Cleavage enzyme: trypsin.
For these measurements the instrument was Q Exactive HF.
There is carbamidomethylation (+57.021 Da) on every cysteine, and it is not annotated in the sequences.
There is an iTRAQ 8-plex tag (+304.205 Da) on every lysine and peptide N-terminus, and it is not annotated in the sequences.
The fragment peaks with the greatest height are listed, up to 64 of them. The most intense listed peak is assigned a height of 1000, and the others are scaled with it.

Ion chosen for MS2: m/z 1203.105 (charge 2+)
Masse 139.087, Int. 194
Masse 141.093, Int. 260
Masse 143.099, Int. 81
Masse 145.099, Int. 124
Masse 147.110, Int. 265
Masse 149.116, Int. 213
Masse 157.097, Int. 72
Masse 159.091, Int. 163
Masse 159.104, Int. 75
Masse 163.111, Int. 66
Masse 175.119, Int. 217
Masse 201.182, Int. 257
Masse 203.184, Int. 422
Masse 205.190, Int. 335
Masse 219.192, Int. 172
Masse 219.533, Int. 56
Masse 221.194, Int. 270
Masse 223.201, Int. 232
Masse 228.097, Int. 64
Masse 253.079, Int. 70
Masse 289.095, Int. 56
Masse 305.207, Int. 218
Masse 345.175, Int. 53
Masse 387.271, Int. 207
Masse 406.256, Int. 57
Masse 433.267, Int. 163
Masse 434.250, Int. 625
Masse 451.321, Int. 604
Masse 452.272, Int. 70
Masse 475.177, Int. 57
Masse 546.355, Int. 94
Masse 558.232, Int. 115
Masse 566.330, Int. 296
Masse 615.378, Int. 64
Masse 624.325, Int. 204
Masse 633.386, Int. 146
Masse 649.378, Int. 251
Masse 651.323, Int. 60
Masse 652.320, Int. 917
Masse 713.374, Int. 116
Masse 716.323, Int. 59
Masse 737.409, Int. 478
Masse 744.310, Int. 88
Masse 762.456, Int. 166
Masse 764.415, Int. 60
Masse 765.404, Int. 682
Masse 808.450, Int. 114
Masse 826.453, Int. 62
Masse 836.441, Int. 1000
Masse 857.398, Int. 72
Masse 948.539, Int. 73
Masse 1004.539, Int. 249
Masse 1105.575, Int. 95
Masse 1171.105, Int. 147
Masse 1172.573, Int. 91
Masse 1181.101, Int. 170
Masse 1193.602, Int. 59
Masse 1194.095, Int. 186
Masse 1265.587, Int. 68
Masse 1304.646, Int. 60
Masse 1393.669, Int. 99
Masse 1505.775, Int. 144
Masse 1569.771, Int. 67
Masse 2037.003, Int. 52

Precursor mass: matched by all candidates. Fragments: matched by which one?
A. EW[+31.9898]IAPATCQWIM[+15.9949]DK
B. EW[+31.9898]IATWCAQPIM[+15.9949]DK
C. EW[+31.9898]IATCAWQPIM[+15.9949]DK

The answer is EW[+31.9898]IAPATCQWIM[+15.9949]DK, option A. b and y ions with a match: 11 for A, 8 for B and 8 for C.

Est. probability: 90%
Fragment matches:
m/z 159.091: W immonium
m/z 289.095: internal CQ
m/z 406.256: a1
m/z 434.250: b1
m/z 451.321: y1
m/z 475.177: internal CQW
m/z 558.232: internal PATCQ
m/z 624.325: a2
m/z 649.378: y3-64
m/z 652.320: b2
m/z 713.374: y3
m/z 737.409: a3
m/z 744.310: internal PATCQW
m/z 765.404: b3
m/z 808.450: y4-18
m/z 826.453: y4
m/z 836.441: b4
m/z 948.539: y5-64
m/z 1004.539: b6
m/z 1105.575: b7
m/z 1171.105: p-64^2
m/z 1194.095: p-18^2
m/z 1265.587: b8
m/z 1393.669: b9
m/z 1569.771: y10